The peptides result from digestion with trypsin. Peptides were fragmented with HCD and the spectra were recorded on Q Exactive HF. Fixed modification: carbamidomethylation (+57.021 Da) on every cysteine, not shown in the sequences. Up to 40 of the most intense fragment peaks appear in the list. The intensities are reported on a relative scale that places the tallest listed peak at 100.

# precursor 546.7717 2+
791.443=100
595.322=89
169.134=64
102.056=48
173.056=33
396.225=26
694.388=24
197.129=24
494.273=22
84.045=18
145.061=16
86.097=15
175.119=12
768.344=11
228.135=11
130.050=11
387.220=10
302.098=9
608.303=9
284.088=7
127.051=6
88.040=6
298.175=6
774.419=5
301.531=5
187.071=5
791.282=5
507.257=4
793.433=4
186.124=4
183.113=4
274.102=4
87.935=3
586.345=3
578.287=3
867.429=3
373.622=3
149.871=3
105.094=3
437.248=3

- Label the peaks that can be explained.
  84.045 is immonium E-H2O, 88.040 is a1, 102.056 is immonium E, 145.061 is a2, 169.134 is PV-CO internal, 173.056 is b2, 175.119 is y1, 187.071 is GE internal, 197.129 is PV internal, 274.102 is a3, 284.088 is b3-H2O, 298.175 is PVT internal, 302.098 is b3, 387.220 is y7-H2O++, 396.225 is y7++, 437.248 is y3, 494.273 is y4, 595.322 is y5, 694.388 is y6, 774.419 is y7-NH3, 791.443 is y7

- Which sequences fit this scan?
  DGEPVTGYVR
Certainty: confident
Lower-ranked matches: n/a